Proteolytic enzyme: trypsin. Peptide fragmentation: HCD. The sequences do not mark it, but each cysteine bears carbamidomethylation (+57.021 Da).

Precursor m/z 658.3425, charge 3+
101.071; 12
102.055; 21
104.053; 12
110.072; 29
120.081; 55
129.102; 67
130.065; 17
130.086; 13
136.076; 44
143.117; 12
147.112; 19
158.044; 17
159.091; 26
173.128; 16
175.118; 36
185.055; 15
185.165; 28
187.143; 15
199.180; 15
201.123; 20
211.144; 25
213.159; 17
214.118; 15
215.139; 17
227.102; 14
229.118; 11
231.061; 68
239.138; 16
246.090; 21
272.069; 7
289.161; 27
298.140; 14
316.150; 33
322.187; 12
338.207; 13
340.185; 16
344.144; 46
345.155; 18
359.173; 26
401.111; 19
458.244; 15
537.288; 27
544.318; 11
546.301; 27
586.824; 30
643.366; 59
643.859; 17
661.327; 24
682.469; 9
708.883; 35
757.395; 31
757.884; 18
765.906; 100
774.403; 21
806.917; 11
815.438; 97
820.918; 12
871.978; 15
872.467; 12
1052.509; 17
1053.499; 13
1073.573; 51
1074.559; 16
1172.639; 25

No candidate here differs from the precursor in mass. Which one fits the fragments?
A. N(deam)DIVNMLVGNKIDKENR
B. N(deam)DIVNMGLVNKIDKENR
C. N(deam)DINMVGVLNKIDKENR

Answer: A (N(deam)DIVNMLVGNKIDKENR). Per candidate, the matched b and y ions number 16 for A, 12 for B and 10 for C.

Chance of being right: 99%
What each peak is: 102.055 = imm E, 104.053 = imm M, 175.118 = y1, 185.165 = internal IV-CO, 201.123 = internal DI-CO, 213.159 = internal IV, 214.118 = internal VN, 229.118 = internal DI, 231.061 = b2, 246.090 = internal NM, 289.161 = y2, 316.150 = a3, 344.144 = b3, 359.173 = internal NML, 458.244 = internal IVNM, 537.288 = y9++, 546.301 = y4, 586.824 = y10++, 643.366 = y11++, 661.327 = y5, 708.883 = y12++, 765.906 = y13++, 774.403 = y6, 806.917 = y14-NH3++, 815.438 = y14++, 871.978 = y15++, 1053.499 = b10-H2O, 1073.573 = y9, 1172.639 = y10